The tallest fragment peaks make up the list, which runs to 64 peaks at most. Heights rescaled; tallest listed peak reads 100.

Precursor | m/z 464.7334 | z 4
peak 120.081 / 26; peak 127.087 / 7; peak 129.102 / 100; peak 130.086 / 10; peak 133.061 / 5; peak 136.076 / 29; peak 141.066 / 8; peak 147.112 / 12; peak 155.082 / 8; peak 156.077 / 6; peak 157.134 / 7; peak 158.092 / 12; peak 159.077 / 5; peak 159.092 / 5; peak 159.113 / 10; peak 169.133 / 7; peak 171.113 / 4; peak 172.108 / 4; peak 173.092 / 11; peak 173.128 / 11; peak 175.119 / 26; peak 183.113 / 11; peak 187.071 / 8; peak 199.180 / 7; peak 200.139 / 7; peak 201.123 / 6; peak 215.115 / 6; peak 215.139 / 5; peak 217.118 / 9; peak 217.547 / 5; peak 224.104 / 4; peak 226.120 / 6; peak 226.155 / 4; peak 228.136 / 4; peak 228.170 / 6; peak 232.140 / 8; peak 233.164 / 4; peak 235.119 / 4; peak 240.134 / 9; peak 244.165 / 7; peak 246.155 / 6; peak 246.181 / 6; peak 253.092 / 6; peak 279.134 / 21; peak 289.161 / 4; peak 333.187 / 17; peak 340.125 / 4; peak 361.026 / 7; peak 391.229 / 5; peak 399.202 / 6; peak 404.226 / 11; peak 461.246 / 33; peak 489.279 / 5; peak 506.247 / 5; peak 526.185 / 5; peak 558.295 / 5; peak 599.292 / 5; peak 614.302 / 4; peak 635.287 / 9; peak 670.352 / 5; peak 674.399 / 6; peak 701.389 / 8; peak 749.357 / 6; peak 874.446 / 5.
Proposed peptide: KLESTISDHADTPGATGR
Probability: 0.90
Formula: C76H126N24O30 | Precursor error: -1.4 ppm | Share of listed intensity explained: 22% | Measured neutral mass: 1854.904 Da | Order not fixed by the main ion series: K1-D8, H9-D11
Assigned peaks:
| m/z | ion |
|---|---|
| 461.246 | y5 |
| 175.119 | y1 |
| 333.187 | y3 |
| 158.092 | y1-17 |
| 404.226 | y4 |
| 232.140 | y2 |
| 215.115 | y2-17 |
| 226.120 | int PGA |
| 599.292 | b11^2+ |
| 558.295 | y6 |
| 874.446 | b8 |
| 340.125 | int SDH |

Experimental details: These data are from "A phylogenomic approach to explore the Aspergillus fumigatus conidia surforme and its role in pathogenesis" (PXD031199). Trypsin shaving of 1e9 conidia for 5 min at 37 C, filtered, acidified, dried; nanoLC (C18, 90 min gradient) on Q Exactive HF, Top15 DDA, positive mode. Conditions of this sample: material: conidial surface peptides (trypsin shaving); medium: potato dextrose agar. The protein sample was treated with trypsin for digestion. The experiment used Q Exactive HF as its mass spectrometer.